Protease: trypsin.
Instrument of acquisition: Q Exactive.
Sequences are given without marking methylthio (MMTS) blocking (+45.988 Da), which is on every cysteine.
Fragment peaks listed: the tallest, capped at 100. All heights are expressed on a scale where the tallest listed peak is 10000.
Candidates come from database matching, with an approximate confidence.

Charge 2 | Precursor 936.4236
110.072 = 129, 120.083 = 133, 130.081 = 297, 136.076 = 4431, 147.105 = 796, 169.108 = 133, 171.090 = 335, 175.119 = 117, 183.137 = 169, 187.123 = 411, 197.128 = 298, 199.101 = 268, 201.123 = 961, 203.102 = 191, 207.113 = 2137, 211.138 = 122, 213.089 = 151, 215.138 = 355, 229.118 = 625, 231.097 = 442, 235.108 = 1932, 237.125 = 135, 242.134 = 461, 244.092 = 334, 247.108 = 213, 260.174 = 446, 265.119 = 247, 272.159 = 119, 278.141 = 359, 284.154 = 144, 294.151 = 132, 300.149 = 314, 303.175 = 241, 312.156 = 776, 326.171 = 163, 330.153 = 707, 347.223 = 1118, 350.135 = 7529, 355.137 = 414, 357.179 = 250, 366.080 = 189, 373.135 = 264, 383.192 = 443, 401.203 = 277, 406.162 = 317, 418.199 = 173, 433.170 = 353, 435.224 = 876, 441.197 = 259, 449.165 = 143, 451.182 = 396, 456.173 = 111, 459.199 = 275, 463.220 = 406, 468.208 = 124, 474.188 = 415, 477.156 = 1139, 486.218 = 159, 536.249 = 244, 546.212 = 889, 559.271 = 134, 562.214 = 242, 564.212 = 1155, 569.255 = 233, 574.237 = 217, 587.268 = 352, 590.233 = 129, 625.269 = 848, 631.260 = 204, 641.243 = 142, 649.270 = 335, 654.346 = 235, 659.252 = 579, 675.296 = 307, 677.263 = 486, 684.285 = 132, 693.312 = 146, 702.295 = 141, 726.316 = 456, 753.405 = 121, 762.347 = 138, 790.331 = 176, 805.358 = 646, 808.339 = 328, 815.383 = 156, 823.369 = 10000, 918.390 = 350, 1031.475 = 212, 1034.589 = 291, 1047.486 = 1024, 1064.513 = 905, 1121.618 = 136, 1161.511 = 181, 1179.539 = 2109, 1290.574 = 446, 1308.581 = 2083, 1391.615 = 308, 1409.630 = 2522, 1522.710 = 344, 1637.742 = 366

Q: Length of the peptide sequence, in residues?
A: Peptide length = 16 residues.

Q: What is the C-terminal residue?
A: Lysine, symbol K.

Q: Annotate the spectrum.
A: y5 625.269, y6 +T 726.316, y7 +P 823.369, y9 +QL 1064.513, y10 +D 1179.539, y11 +E 1308.581, y12 +T 1409.630, y13 +L 1522.710, y14 +D 1637.742, b2 +YA 235.108, b3 +D 350.135, b4 +L 463.220, b6 +TE 693.312, b7 +D 808.339, y7-H2O 805.358, y9-NH3 1047.486, y11-H2O 1290.574, y12-H2O 1391.615, b6-H2O 675.296, b7-H2O 790.331, b8-H2O 918.390, b9-H2O 1031.475, a2 207.113, a4 435.224, int LT-H2O 197.128, int SL 201.123, int TE-CO 203.102, int TE-H2O 213.089, int LT 215.138, int DL 229.118, int TE 231.097, int DQ 244.092, int DQL 357.179, int CES 366.080, int EDQ 373.135, int ADLT 401.203, int EDQL 486.218, int PTCESL 677.263, Imm-Y 136.076

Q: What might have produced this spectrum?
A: YADLTEDQLPTCESLK [confident]

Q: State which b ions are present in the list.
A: b2, b3, b4, b6 and b7.

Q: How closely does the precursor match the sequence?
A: Theoretical m/z 936.4237; mass error -0.1 ppm.